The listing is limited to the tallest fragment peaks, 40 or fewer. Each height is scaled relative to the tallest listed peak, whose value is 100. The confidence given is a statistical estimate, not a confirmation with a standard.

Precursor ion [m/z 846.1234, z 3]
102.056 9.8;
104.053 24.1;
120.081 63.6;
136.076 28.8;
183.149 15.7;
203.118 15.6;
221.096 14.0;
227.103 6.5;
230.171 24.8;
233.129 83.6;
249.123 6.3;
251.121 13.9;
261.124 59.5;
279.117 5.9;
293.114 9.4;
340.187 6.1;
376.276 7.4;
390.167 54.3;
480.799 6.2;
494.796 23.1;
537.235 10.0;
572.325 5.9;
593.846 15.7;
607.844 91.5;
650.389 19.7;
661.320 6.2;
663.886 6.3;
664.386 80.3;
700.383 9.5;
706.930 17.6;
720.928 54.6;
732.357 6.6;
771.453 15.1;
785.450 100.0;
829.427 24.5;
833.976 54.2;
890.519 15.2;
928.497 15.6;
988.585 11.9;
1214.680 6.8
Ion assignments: 221.096 y2 +MA, 988.585 b5, 494.796 b5²⁺, 1214.680 b7 +PE, 607.844 b7²⁺, 664.386 b8²⁺ +L, 720.928 b9²⁺ +L, 785.450 b10²⁺ +E, 833.976 b11²⁺ +P, 890.519 b12²⁺ +I, 227.103 internal EP, 233.129 internal PY-CO, 251.121 internal FM-CO, 261.124 internal PY, 279.117 internal FM, 293.114 internal YE, 340.187 internal PEL, 390.167 internal PYE, 537.235 internal PYEF, 102.056 imm E, 104.053 imm M, 120.081 imm F, 136.076 imm Y, 230.171 tag ion
Best candidate: [+229.1629]-TNGK[+229.1629]EPELLEPIPYEFMA, probability 0.90
Modified residues: a TMT 6/10/11-plex tag on the N-terminus and a TMT 6/10/11-plex tag on K4
Calculated mass: 2535.3337 Da
Mass error: +5.8 ppm
Bonds covered: 8 of 17
Source protein: Large ribosomal subunit protein eL21 (Rpl21, O09167)
Location: 143-160
Taxon: Mus musculus
Observed mass: 2535.348 Da
Order taken from the database: T1-E5, P6-E7, P13-F16, M17-A18

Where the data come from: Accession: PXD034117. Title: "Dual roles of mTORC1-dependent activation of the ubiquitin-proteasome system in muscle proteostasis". The origin of the sample is Mus musculus. Experimental condition: material: skeletal muscle. The proteins had been digested by trypsin. Run on Q Exactive HF.